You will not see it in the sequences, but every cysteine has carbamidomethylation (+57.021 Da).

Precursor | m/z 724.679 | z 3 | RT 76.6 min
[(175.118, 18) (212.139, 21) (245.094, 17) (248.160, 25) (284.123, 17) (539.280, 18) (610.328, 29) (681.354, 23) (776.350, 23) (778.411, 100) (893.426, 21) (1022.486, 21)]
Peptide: M[+15.9949]KELEELNFEDPAASGFTK
Certainty: 0.90
PTMs: oxidation on M1; Chemical formula: C95H146N22O34S; Matched intensity: 90%; Bond coverage: 8 of 18; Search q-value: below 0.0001; Precursor neutral mass: 2171.015 Da
Fragment ions:
[(175.118, 18) [none] (212.139, 21) [b2-CH4SO] (245.094, 17) [none] (248.160, 25) [y2] (284.123, 17) [internal-DPA] (539.280, 18) [y5] (610.328, 29) [y6] (681.354, 23) [y7] (776.350, 23) [b6] (778.411, 100) [y8] (893.426, 21) [y9] (1022.486, 21) [y10]]

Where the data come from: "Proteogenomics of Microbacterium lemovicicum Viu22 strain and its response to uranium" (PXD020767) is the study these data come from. Sample species: Microbacterium sp. LEw-1055. The sample: strain: Viu22. Proteins were proteolysed with trypsin. Mass spectrometer used: Q Exactive HF.